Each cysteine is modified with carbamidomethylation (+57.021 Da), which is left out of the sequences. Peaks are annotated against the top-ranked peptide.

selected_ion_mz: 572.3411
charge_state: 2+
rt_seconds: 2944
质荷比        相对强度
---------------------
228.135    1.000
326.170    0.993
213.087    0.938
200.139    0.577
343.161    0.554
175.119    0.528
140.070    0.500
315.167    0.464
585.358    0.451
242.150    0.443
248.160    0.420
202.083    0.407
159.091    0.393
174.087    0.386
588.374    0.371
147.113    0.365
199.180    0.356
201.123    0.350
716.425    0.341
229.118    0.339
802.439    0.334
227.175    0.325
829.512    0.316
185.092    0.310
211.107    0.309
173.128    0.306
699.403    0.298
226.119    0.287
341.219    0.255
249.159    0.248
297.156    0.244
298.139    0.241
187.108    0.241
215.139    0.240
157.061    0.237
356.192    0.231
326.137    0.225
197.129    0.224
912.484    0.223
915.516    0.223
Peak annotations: 147.11 is y1 +K, 248.16 is y2 +T, 588.37 is y5 +LNI, 716.43 is y6 +Q, 829.51 is y7 +L, 202.08 is b2 +NS, 315.17 is b3 +L, 699.40 is y6-NH3, 297.16 is b3-H2O, 298.14 is b3-NH3, 174.09 is a2, 341.22 is int(LNI), 356.19 is int(QLN)
Leading candidate: NSLLQLNITK [confident, 99%]
Formula: C50H90N14O16
Precursor error: +1.5 ppm
Backbone bonds with an ion: 6 of 9
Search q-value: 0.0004
Taxon: Madurella mycetomatis
Cleavage: one end was not made by the enzyme
Order not shown by the fragments: N1-S2, L6-I8

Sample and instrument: Sample from Madurella mycetomatis. Experimental condition: strain: MM55; material: mycelia; treatment: iron limitation; time: 7 days; medium: iron-deplete yeast nitrogen base with glucose and glutamine, pH 6.5; extract: SDS lysate, FASP tryptic digest. Digestion enzyme: trypsin. Instrument and fragmentation method: Q Exactive, HCD.